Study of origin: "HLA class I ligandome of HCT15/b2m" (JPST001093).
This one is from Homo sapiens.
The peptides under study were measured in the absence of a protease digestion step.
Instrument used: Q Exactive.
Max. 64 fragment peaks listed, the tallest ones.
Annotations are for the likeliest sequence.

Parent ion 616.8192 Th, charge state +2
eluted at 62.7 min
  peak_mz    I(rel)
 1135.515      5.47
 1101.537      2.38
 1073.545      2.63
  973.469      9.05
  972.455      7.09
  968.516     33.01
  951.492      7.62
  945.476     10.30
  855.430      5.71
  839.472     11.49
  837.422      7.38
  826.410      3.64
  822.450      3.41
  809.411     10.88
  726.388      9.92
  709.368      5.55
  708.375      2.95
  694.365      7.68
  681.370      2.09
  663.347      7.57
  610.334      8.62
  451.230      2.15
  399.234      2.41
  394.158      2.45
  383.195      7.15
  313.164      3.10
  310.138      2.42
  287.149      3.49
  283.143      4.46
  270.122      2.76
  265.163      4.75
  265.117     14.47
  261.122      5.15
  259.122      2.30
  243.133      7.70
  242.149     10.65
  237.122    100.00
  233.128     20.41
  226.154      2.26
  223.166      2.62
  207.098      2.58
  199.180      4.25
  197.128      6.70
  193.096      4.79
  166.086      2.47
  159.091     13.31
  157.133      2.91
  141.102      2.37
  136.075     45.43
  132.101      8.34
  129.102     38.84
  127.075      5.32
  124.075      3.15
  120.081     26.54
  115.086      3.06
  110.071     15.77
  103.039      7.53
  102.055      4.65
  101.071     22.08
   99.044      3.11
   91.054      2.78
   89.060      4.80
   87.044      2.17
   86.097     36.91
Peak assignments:
mz,ion
132.101,y1 +I
726.388,y5
839.472,y6 +L
968.516,y7 +E
265.117,b2 +TY
394.158,b3 +E
663.347,b5 +LR
826.410,b6 +Y
973.469,b7 +F
1101.537,b8 +Q
242.149,y2-18
243.133,y2-17
709.368,y5-17
822.450,y6-17
951.492,y7-17
237.122,a2
945.476,a7
399.234,internal-ELR
86.097,imm L/I
101.071,imm Q
102.055,imm E
120.081,imm F
136.075,imm Y
Best hit: TYELRYFQI
Certainty: 99%
Lower-ranked matches: nothing close
PTMs: none
Theoretical neutral mass: 1231.6237 Da
Mass error: +0.1 ppm
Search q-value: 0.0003
Organism: Homo sapiens
Precursor neutral mass: 1231.624 Da
Stretches of unproven order: T1-Y2